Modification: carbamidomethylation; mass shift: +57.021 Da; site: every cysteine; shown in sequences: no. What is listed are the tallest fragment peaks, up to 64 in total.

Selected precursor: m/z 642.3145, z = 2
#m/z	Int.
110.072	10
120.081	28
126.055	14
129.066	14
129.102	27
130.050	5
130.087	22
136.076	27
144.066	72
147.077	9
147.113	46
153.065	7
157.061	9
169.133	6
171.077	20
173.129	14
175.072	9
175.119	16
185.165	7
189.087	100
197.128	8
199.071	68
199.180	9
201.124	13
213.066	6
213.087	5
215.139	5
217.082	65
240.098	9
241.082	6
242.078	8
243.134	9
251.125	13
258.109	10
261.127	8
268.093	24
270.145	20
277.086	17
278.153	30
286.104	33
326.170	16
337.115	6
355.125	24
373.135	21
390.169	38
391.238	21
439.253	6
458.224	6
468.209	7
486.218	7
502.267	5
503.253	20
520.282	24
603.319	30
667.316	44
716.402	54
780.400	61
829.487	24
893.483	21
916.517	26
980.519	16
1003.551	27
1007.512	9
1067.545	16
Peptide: DTSSLIM(+15.99)ELMK (prob. 0.99)
Modifications: oxidation on M7
Calculated mass: 1282.6149 Da
Share of listed intensity explained: 69%
Bonds covered: 9 of 10
Order not shown by the fragments: D1-T2
Fragment matches:
mz,ion
129.102,y1-H2O
130.087,y1-NH3
147.077,internal SS-CO
147.113,y1
157.061,internal SS-H2O
173.129,internal SL-CO
175.072,internal SS
189.087,a2
199.071,b2-H2O
201.124,internal SL
215.139,internal EL-CO
217.082,b2
243.134,internal EL
261.127,y2-NH3
277.086,internal M(+15.99)E
278.153,y2
286.104,b3-H2O
373.135,b4-H2O
390.169,internal IM(+15.99)E
391.238,y3
486.218,b5-H2O
502.267,y4-H2O
503.253,y4-NH3
520.282,y4
603.319,y5-CH4SO
667.316,y5
716.402,y6-CH4SO
780.400,y6
829.487,y7-CH4SO
893.483,y7
916.517,y8-CH4SO
980.519,y8
1003.551,y9-CH4SO
1067.545,y9

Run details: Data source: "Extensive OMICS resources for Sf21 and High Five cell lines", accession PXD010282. The study covers Spodoptera frugiperda and Trichoplusia ni. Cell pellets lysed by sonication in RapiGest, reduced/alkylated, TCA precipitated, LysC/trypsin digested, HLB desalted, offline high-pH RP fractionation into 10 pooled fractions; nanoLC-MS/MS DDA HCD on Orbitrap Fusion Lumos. The sample: strain: Sf21; material: cells; extract: tryptic peptides, high pH reversed-phase prefractionated; method: MaxQuant Andromeda peak list, HCD FTMS. Cleavage enzyme: trypsin. Fragment peaks have been charge-reduced to 1+ wherever their charge could be determined.